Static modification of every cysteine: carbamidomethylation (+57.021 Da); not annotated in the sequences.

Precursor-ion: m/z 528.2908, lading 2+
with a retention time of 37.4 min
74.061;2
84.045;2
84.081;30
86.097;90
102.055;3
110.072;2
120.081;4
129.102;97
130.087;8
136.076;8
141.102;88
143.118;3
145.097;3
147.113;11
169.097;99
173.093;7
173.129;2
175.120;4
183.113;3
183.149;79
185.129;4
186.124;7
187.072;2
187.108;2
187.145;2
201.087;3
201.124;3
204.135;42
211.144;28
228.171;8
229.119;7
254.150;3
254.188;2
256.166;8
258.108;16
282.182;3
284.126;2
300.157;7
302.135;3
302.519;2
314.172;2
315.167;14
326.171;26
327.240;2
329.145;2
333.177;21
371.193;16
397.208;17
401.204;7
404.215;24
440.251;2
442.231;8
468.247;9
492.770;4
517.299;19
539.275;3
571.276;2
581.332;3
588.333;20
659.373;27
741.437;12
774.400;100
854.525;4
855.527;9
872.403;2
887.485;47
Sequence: APIDAALAEGK
Posterior probability: 99%
Alternatives: none
PTMs: none; Formula: C46H78N12O16; Precursor error: +1.1 ppm; Share of listed intensity explained: 91%; Protein match: Guanylate kinase (gmk, A0AAJ5VEB2); Position in protein: 202-212; Order not shown by the fragments: none
Matched peaks: 84.045 (immonium E-H2O), 84.081 (immonium K-NH3), 86.097 (immonium L/I), 102.055 (immonium E), 129.102 (y_1-H2O), 130.087 (y_1-NH3), 141.102 (a_2), 147.113 (y_1), 169.097 (b_2), 173.093 (internal AE-CO), 183.149 (internal PI-CO), 185.129 (internal AL), 186.124 (y_2-H2O), 187.072 (internal DA), 187.108 (y_2-NH3), 201.087 (internal AE), 201.124 (internal ID-CO), 204.135 (y_2), 211.144 (internal PI), 229.119 (internal ID), 254.188 (a_3), 256.166 (internal AAL), 258.108 (internal DAA), 282.182 (b_3), 300.157 (internal IDA), 314.172 (internal LAE), 315.167 (y_3-H2O), 326.171 (internal PID), 333.177 (y_3), 371.193 (internal IDAA), 397.208 (b_4), 404.215 (y_4), 440.251 (a_5), 468.247 (b_5), 492.770 (y_10^2), 517.299 (y_5), 581.332 (internal PIDAAL), 588.333 (y_6), 659.373 (y_7), 774.400 (y_8), 887.485 (y_9)

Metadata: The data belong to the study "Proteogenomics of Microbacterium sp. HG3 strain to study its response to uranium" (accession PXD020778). Sample origin: Microbacterium sp. Experimental condition: strain: HG3. The protein sample was treated with trypsin for digestion. The data come from Q Exactive HF.